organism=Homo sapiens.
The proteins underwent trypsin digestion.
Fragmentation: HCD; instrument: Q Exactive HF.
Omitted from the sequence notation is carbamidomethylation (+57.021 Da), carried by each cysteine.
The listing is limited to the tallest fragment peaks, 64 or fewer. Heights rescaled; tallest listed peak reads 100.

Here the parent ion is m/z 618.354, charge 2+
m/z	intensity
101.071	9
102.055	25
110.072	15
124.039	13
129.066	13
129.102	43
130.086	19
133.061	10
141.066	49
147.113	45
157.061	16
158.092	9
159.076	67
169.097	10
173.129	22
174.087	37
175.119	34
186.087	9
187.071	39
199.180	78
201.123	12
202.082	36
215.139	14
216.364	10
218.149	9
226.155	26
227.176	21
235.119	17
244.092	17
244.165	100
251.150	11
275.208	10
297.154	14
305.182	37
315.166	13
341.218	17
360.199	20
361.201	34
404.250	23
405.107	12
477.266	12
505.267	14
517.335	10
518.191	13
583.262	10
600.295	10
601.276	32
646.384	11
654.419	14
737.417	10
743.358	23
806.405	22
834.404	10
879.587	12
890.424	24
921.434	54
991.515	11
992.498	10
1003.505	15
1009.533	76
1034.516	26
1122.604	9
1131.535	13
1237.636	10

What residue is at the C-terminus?
Lysine [K].

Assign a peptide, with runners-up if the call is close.
1) IISGQFLSDKK | 0.99

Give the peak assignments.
{"101.071": "Imm-Q", "129.102": "y1-H2O", "130.086": "y1-NH3", "147.113": "y1", "199.180": "a2", "227.176": "b2", "275.208": "y2", "477.266": "y4", "505.267": "y9^2+", "737.417": "y6", "991.515": "y9-H2O", "992.498": "y9-NH3", "1009.533": "y9", "1122.604": "y10"}
Probable co-eluting peptide: NSLDCEIVSAK/2 at m/z 618.30, with b2 202.082, y2 218.149, y3 305.182, b3 315.166, y4 404.250, y5 517.335, y7 806.405, y8 921.434, y9 1034.516